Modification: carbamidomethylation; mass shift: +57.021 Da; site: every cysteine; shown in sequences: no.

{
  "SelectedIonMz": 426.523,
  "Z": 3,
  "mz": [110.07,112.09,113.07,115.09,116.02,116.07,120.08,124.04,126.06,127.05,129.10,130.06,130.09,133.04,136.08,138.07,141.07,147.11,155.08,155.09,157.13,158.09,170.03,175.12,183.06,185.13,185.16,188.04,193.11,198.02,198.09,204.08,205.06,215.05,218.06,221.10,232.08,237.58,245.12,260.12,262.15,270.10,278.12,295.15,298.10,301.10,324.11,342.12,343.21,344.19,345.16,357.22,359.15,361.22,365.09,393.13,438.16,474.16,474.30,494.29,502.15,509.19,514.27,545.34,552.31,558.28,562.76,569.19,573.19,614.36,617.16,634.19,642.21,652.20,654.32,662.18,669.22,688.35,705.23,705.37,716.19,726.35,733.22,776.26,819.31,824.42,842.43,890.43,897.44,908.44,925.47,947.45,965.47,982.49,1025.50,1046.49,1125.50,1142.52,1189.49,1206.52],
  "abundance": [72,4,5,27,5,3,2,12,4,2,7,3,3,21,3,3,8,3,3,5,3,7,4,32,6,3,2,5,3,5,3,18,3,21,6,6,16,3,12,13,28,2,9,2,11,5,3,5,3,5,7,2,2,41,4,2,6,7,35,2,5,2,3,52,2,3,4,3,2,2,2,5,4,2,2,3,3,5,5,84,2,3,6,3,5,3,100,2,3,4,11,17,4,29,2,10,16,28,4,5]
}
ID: ACGM[Oxidation]HCALVSR (0.99)
Chemical formula: C49H84N18O16S3 | Theoretical neutral mass: 1276.5475 Da | Matched intensity: 69% | Measured neutral mass: 1276.547 Da | Residues the ladder does not order: G3-M4
Marked peaks:
- 842.43: y(7)
- 705.37: y(6)
- 110.07: immonium H
- 545.34: y(5)
- 361.22: y(3)
- 474.30: y(4)
- 175.12: y(1)
- 982.49: y(9)-CH4SO
- 262.15: y(2)
- 1142.52: y(10)-CH4SO
- 133.04: immonium C(cam)
- 204.08: a(2)
- 232.08: b(2)
- 245.12: y(2)-NH3
- 298.10: int. HC
- 925.47: y(8)-CH4SO
- 1046.49: y(9)
- 158.09: y(1)-NH3
- 345.16: int. CAL
- 733.22: b(6)
- 218.06: int. CG
- 502.15: int. CGM[Oxidation]H
- 1206.52: y(10)
- 344.19: y(3)-NH3
- 688.35: y(6)-NH3
- 342.12: int. GM[Oxidation]H
- 705.23: a(6)
- 1189.49: y(10)-NH3
- 112.09: immonium R-NH3
- 365.09: int. CGM[Oxidation]
- 157.13: int. AL-CO
- 824.42: y(7)-H2O
- 185.13: int. AL
- 669.22: b(6)-CH4SO
- 205.06: int. GM[Oxidation]
- 343.21: y(3)-H2O
- 573.19: b(5)
- 270.10: int. HC-CO
- 509.19: b(5)-CH4SO

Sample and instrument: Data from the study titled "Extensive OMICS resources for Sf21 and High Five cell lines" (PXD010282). The study's record names Spodoptera frugiperda and Trichoplusia ni. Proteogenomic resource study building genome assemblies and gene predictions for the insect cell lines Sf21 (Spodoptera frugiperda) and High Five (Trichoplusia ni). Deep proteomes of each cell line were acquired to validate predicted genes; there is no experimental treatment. Recorded for this sample: strain: Sf21; material: cells; extract: tryptic peptides, high pH reversed-phase prefractionated; method: MaxQuant Andromeda peak list, HCD FTMS. The sample was digested using trypsin. Fragment peaks have been charge-reduced to 1+ wherever their charge could be determined.